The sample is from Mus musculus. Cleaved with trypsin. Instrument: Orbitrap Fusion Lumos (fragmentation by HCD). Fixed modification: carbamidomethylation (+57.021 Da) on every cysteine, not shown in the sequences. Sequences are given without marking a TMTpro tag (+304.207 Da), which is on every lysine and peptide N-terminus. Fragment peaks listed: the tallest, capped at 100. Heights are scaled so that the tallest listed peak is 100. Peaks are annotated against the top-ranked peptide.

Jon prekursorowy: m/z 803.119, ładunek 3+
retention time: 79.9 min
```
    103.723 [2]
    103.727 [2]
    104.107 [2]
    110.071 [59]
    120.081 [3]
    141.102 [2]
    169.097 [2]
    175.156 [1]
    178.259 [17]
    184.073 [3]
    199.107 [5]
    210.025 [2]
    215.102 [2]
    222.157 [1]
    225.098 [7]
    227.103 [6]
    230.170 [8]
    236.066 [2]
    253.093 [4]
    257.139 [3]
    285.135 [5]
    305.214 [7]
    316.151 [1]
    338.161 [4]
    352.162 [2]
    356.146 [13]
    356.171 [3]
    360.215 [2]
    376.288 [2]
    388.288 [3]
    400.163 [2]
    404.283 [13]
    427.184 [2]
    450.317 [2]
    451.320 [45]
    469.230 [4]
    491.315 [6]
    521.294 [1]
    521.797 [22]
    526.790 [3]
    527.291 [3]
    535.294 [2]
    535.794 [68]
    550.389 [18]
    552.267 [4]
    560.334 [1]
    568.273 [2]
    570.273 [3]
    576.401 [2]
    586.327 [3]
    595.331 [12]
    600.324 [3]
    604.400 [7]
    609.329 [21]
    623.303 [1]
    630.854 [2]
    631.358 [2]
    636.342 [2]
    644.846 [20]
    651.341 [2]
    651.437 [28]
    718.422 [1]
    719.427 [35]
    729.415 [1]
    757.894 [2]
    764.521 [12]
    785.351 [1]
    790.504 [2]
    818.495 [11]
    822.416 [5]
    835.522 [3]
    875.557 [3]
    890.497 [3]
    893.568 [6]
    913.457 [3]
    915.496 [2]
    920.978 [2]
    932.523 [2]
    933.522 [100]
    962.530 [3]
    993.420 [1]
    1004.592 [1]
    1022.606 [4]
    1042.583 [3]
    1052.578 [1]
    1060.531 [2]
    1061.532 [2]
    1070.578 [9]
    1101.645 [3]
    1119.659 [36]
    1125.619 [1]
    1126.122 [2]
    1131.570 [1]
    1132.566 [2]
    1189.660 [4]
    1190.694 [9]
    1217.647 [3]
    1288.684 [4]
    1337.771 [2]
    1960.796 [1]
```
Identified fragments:
- y1, 451.320
- y2, 550.389
- y3, 651.437
- y4, 764.521
- y5, 893.568
- y6, 1022.606
- y7, 1119.659
- y7^2, 560.334
- y8, 1190.694
- y9, 1337.771
- b1, 404.283
- b2, 491.315
- b3, 604.400
- b4, 719.427
- b5, 818.495
- b6, 933.522
- b7, 1070.578
- b7^2, 535.794
- b8, 1217.647
- b8^2, 609.329
- b9, 1288.684
- b9^2, 644.846
- b11^2, 757.894
- b12^2, 822.416
- y5-H2O, 875.557
- y6-H2O, 1004.592
- y7-H2O, 1101.645
- b7-H2O, 1052.578
- b7-H2O^2, 526.790
- b8-H2O^2, 600.324
- a1, 376.288
- a3, 576.401
- a5, 790.504
- a7, 1042.583
- a8, 1189.660
- internal-AP-CO, 141.102
- internal-AP, 169.097
- internal-PE-CO, 199.107
- internal-DV, 215.102
- internal-N[+0.9840]H-CO, 225.098
- internal-PE, 227.103
- internal-N[+0.9840]H, 253.093
- internal-HF-CO, 257.139
- internal-HF, 285.135
- internal-SLD, 316.151
- internal-VN[+0.9840]H, 352.162
- internal-PEE, 356.146
- internal-HFA, 356.171
- internal-N[+0.9840]HF, 400.163
- internal-APEE, 427.184
- internal-PEEL, 469.230
- internal-PEELT, 570.273
- imm H, 110.071
- imm F, 120.081
- cleaved tag, 305.214
- b7-H2O^2+i, 527.291
Best hit: VSLDVN[+0.9840]HFAPEELTVK (confidence 0.99)
Share of listed intensity explained: 82% | Bond coverage: 15 of 15 | Species: Mus musculus